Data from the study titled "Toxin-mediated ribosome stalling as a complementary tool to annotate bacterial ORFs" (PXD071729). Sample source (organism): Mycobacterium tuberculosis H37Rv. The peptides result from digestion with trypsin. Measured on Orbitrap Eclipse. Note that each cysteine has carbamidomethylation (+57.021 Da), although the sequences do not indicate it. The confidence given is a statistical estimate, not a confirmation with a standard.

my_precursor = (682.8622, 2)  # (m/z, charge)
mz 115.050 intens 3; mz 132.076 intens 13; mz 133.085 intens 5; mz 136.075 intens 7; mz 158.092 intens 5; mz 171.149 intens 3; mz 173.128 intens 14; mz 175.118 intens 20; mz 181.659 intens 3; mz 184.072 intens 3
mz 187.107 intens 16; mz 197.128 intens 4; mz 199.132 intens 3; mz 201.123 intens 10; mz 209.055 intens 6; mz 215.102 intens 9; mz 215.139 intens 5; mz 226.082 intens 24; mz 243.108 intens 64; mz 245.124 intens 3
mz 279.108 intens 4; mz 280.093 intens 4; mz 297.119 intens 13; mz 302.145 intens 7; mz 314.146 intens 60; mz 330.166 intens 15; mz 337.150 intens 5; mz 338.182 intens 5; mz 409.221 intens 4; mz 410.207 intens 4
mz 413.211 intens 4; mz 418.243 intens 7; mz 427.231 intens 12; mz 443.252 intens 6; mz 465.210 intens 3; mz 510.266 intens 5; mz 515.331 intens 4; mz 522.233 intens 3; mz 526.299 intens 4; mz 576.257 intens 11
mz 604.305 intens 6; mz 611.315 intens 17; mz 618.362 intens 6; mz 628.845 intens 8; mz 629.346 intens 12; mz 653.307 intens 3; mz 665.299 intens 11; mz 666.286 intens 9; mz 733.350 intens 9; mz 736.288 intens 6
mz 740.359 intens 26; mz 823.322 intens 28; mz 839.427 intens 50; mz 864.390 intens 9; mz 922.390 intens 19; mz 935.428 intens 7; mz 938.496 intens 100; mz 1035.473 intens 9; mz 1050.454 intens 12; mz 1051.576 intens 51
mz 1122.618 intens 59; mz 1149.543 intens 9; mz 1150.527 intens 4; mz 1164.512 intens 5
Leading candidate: NQAIVVETTAYR (0.99)
Mods: none; Formula: C59H97N17O20; Intensity explained: 61%; Protein: Conserved protein (Rv0831c, O53842); Protein's organism: Mycobacterium tuberculosis; Measured neutral mass: 1363.710 Da; Stretches of unproven order: N1-Q2
Interpreted peaks: {"136.08": "imm Y", "158.09": "y1-NH3", "175.12": "y1", "226.08": "b2-NH3", "243.11": "b2", "297.12": "b3-NH3", "314.15": "b3", "338.18": "y2", "409.22": "y3", "410.21": "b4-NH3", "427.23": "b4", "510.27": "y4", "526.30": "b5", "611.32": "y5", "740.36": "y6", "839.43": "y7", "938.50": "y8", "1051.58": "y9", "1122.62": "y10"}
Looks chimeric with: SLEIVSCPSCGR [z=2] - b2 201.12, b3 330.17, b4 443.25, y5 576.26, y6 736.29, y7 823.32, y8 922.39, y9 1035.47, y10 1164.51